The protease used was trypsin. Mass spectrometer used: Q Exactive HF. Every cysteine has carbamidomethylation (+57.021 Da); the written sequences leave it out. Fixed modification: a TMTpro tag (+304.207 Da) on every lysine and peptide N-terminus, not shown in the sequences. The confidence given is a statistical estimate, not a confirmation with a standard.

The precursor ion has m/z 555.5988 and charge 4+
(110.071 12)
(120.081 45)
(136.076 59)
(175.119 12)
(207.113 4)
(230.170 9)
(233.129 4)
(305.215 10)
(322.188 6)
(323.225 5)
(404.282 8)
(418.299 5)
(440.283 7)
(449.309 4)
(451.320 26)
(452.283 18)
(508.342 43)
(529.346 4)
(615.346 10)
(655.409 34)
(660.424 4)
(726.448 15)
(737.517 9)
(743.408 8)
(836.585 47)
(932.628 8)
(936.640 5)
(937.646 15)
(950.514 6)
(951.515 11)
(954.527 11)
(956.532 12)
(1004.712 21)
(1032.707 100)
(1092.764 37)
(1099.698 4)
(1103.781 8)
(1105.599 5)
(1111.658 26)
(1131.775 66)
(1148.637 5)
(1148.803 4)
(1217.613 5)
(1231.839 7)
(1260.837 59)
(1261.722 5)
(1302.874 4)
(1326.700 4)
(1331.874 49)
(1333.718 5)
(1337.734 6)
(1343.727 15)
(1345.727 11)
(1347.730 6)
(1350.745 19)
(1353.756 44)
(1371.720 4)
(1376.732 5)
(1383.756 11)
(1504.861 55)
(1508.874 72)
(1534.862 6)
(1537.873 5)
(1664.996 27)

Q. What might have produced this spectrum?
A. KVPVVQAYAFGK (prob. 99%)

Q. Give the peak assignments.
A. 1032.707 [b4], 1131.775 [b5], 136.076 [Imm-Y], 836.585 [b2], 120.081 [Imm-F], 508.342 [y2], 655.409 [y3], 451.320 [y1], 1004.712 [a4], 726.448 [y4], 305.215 [whole tag], 737.517 [b1], 1103.781 [a5]

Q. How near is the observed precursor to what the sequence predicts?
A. Calculated m/z: 555.5988; error: +0.1 ppm.

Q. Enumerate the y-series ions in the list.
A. y1, y2, y3 and y4.

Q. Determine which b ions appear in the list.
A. b1, b2, b4 and b5.